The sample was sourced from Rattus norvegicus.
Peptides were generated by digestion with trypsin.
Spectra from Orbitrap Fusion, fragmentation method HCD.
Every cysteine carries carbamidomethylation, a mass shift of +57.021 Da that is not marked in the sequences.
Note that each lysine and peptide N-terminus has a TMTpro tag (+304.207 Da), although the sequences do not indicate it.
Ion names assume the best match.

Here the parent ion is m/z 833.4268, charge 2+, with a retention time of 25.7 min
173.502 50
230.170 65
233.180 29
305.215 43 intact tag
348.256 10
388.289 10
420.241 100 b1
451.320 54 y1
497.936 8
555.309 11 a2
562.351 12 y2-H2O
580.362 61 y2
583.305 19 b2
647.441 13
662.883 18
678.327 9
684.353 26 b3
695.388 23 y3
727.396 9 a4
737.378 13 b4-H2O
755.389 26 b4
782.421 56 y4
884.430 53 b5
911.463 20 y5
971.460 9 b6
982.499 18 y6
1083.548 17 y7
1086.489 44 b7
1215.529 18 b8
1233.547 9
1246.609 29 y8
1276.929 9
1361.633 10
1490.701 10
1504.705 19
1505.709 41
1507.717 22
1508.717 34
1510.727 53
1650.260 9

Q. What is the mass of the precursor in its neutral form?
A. 1664.839 Da, obtained as 2 × (m/z − 1.00728).

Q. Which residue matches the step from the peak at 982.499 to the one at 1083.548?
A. Observed 101.049, residue mass 101.048, matched to threonine (T).

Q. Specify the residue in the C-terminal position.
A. That is lysine (K).

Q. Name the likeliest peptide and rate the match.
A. DYTAESDEK
Match confidence: 99%

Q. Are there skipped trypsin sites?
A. The peptide contains none.

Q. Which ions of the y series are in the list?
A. y1, y2, y3, y4, y5, y6, y7 and y8.

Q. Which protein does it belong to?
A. GRAM domain containing 1B (Gramd1b, A0ABK0LIC7), residues 869 to 877; the same sequence is also encoded elsewhere (other genes: 1).